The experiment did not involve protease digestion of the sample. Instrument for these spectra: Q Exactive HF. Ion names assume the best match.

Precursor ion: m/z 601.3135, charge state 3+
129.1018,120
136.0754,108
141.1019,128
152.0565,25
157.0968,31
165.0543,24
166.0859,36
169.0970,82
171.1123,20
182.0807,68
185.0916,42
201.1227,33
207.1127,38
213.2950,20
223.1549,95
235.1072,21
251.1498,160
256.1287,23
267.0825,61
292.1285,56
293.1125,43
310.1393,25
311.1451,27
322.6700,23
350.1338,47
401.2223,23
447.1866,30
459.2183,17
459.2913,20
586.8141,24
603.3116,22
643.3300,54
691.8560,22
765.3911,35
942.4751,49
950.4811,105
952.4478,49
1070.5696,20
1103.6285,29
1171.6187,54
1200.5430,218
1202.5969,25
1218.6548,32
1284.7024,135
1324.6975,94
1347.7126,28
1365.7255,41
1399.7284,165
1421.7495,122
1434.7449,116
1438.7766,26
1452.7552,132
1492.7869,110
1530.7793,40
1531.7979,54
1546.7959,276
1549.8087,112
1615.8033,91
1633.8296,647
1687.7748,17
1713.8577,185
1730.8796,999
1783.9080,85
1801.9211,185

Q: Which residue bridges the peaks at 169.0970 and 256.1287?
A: For a gap of 87.0317, the match is serine (S), with residue mass 87.0320.

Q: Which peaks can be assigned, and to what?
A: 1730.8796 y14; 1633.8296 y13; 1546.7959 y12; 1801.9211 precursor; 1713.8577 y14-NH3; 1399.7284 y11; 1284.7024 y10; 141.1019 a2; 1492.7869 b13; 136.0754 immonium Y; 169.0970 b2; 182.0807 y1; 292.1285 y2-H2O; 1171.6187 y9; 942.4751 y7; 350.1338 internal SFD; 293.1125 y2-NH3; 185.0916 internal PS; 207.1127 internal SF-CO; 765.3911 y12-NH3^2; 157.0968 internal PS-CO; 447.1866 internal PSFD; 310.1393 y2; 256.1287 b3; 691.8560 y11-NH3^2; 235.1072 internal SF; 1070.5696 y8

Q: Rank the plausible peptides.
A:
  APSFDITKFRSNKQY [0.99]